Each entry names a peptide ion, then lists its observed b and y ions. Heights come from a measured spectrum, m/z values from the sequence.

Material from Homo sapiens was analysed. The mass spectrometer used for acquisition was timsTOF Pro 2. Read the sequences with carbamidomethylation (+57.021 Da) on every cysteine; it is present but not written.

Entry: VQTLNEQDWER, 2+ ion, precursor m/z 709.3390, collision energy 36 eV
228.134 <33> (b2), 329.182 <51> (b3), 442.266 <55> (b4), 490.241 <51> (y3), 605.268 <51> (y4), 685.352 <31> (b6)
733.326 <40> (y5), 813.410 <20> (b7), 862.369 <48> (y6), 928.437 <32> (b8), 976.412 <100> (y7), 1089.496 <29> (y8)
1114.516 <52> (b9), 1190.544 <34> (y9)

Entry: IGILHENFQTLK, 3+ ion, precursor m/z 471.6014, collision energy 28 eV
361.245 <36> (y3), 489.303 <20> (y4), 508.762 <25> (y8²⁺), 534.340 <17> (b5), 565.304 <28> (y9²⁺), 621.846 <22> (y10²⁺)
633.846 <22> (b11²⁺), 636.372 <15> (y5), 650.356 <100> (y11²⁺), 663.382 <25> (b6), 750.414 <33> (y6), 879.457 <24> (y7)
1016.516 <20> (y8), 1153.600 <18> (b10)

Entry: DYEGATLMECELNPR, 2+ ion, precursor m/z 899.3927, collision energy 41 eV
272.172 <75> (y2), 279.098 <83> (b2), 386.215 <86> (y3), 465.162 <51> (b4), 499.299 <60> (y4), 536.199 <70> (b5)
628.341 <50> (y5), 637.246 <61> (b6), 750.330 <33> (b7), 788.372 <100> (y6), 917.415 <52> (y7), 1048.455 <44> (y8)
1161.539 <62> (y9), 1262.587 <50> (y10), 1299.487 <71> (b11), 1333.624 <22> (y11)

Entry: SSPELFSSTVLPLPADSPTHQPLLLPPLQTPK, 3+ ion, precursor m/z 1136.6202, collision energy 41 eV
661.319 <23> (b6), 748.351 <64> (b7), 780.461 <79> (y7), 835.383 <91> (b8), 1035.499 <47> (b10), 1130.639 <100> (y21²⁺)
1187.181 <87> (y22²⁺)

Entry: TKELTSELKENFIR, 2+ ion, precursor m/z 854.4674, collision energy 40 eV
359.193 <68> (b3), 549.314 <100> (y4), 660.356 <71> (b6), 678.357 <70> (y5), 789.399 <57> (b7), 902.483 <48> (b8)
919.536 <47> (y7), 1030.578 <40> (b9), 1048.579 <45> (y8), 1135.611 <69> (y9), 1159.620 <91> (b10), 1236.658 <57> (y10)

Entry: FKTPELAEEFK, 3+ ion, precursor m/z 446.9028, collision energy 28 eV
276.171 <75> (b2), 294.181 <70> (y2), 377.218 <100> (b3), 423.224 <88> (y3), 474.271 <49> (b4), 552.266 <82> (y4)
596.316 <78> (y10²⁺), 603.314 <78> (b5), 623.304 <65> (y5), 716.398 <35> (b6), 736.388 <61> (y6), 962.483 <39> (y8)
1063.531 <37> (y9)

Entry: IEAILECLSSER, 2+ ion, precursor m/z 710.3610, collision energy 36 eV
243.134 <45> (b2), 304.162 <42> (y2), 314.171 <100> (b3), 391.194 <28> (y3), 427.255 <37> (b4), 478.226 <57> (y4)
540.339 <39> (b5), 591.310 <45> (y5), 669.382 <37> (b6), 751.340 <95> (y6), 829.412 <37> (b7), 880.383 <74> (y7)
993.467 <25> (y8), 1106.551 <17> (y9), 1177.588 <30> (y10), 1306.631 <21> (y11)

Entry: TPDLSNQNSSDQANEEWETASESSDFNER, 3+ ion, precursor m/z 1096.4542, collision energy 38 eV
418.204 <84> (y3), 514.251 <66> (b5), 565.273 <82> (y4), 621.765 <75> (y11²⁺), 680.300 <44> (y5), 756.352 <29> (b7)
767.332 <58> (y6), 779.326 <77> (y13²⁺), 854.364 <71> (y7), 957.427 <100> (b9), 965.390 <59> (y16²⁺), 983.406 <16> (y8)
1044.459 <60> (b10), 1070.438 <76> (y9), 1141.476 <31> (y10), 1209.484 <82> (y21²⁺), 1242.523 <62> (y11), 1287.545 <44> (b12)
1358.582 <65> (b13)

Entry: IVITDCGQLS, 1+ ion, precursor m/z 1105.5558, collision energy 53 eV
326.244 <70> (b3), 347.193 <70> (y3), 404.214 <63> (y4), 542.318 <64> (b5), 564.245 <64> (y5), 679.272 <61> (y6)
702.349 <30> (b6), 759.371 <52> (b7), 780.319 <49> (y7), 887.429 <70> (b8), 893.403 <50> (y8), 1000.513 <100> (b9)

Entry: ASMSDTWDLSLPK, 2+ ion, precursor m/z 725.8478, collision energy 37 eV
244.166 <100> (y2), 357.250 <41> (y3), 444.282 <65> (y4), 492.176 <26> (b5), 557.366 <53> (y5), 593.224 <49> (b6)
672.393 <51> (y6), 779.303 <30> (b7), 858.472 <76> (y7), 894.330 <41> (b8), 959.520 <42> (y8), 1007.414 <43> (b9)
1074.547 <42> (y9), 1161.579 <45> (y10), 1292.619 <25> (y11)

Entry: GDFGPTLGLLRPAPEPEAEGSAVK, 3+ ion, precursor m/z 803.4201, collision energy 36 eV
320.124 <75> (b3), 377.146 <99> (b4), 461.272 <52> (y5), 575.246 <58> (b6), 641.320 <92> (y13²⁺), 661.352 <80> (y7)
688.330 <72> (b7), 719.370 <87> (y14²⁺), 745.352 <69> (b8), 775.912 <60> (y15²⁺), 858.436 <48> (b9), 860.965 <77> (y17²⁺)
887.447 <100> (y9), 917.507 <46> (y18²⁺), 1016.557 <86> (y20²⁺), 1045.068 <97> (y21²⁺), 1113.542 <58> (y11), 1118.602 <83> (y22²⁺)
1127.621 <36> (b11), 1184.579 <53> (y12), 1281.632 <56> (y13)

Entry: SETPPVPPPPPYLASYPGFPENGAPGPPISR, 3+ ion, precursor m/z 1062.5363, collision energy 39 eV
611.304 <100> (b6), 708.356 <23> (b7), 723.415 <40> (y7), 746.881 <52> (y15²⁺), 794.452 <24> (y8), 805.409 <37> (b8)
871.928 <9> (y17²⁺), 902.462 <61> (b9), 1191.100 <69> (y23²⁺), 1191.612 <33> (y12), 1239.626 <31> (y24²⁺), 1288.153 <53> (y25²⁺)
1492.754 <16> (y15), 1693.847 <58> (b16)

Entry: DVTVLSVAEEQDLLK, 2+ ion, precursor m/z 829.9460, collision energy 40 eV
316.150 <100> (b3), 488.308 <59> (y4), 528.303 <44> (b5), 615.335 <49> (b6), 874.452 <22> (y7), 914.483 <82> (b9)
945.489 <59> (y8), 1044.557 <52> (y9), 1131.589 <60> (y10), 1244.673 <6> (y11), 1343.742 <53> (y12)